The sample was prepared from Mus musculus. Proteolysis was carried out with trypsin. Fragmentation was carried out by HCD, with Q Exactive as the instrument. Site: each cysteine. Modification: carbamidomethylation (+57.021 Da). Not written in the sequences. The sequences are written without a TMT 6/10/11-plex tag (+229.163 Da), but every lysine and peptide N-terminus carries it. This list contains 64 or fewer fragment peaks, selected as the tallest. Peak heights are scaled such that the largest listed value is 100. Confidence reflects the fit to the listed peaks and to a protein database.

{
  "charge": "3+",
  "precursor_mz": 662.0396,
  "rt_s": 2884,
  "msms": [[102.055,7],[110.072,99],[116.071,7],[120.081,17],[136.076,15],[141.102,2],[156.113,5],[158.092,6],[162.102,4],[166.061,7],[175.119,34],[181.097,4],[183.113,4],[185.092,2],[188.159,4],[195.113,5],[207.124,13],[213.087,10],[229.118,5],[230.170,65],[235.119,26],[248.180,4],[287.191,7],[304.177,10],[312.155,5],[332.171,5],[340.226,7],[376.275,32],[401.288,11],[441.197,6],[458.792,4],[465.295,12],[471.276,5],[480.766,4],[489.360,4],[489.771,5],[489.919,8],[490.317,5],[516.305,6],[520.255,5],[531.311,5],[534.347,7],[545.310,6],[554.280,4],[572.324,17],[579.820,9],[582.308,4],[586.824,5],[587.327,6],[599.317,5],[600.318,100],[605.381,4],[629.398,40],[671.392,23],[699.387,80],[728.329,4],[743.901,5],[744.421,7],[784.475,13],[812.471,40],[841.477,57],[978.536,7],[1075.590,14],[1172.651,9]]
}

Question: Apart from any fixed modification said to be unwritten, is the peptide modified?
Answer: No, none.

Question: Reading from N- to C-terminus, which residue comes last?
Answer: That is arginine (R).

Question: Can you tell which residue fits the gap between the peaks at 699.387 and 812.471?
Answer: Observed 113.084, residue mass 113.084, matched to leucine or isoleucine (L/I).

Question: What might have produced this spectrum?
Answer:
- GPSEVLPPHPDVELLR - 99%

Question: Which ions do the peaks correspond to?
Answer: 175.119 y1; 401.288 y3; 629.398 y5; 744.421 y6; 841.477 y7; 978.536 y8; 489.771 y8++; 1075.590 y9; 1172.651 y10; 586.824 y10++; 287.191 b1; 471.276 b3; 600.318 b4; 699.387 b5; 812.471 b6; 572.324 b9++; 158.092 y1-NH3; 480.766 y8-H2O++; 582.308 b4-H2O; 671.392 a5; 784.475 a6; 185.092 int. PS; 195.113 int. PP; 207.124 int. PH-CO; 213.087 int. PD; 229.118 int. EV; 235.119 int. PH; 312.155 int. PDV; 332.171 int. PPH; 441.197 int. PDVE; 554.280 int. PDVEL; 102.055 imm. E; 110.072 imm. H; 230.170 tag ion; 587.327 y10++ 13C

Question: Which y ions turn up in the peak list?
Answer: y1, y3, y5, y6, y7, y8, y9 and y10.

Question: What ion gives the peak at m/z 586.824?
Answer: m/z 586.824: y10++, the last 10 residues (PPHPDVELLR), charge 2+.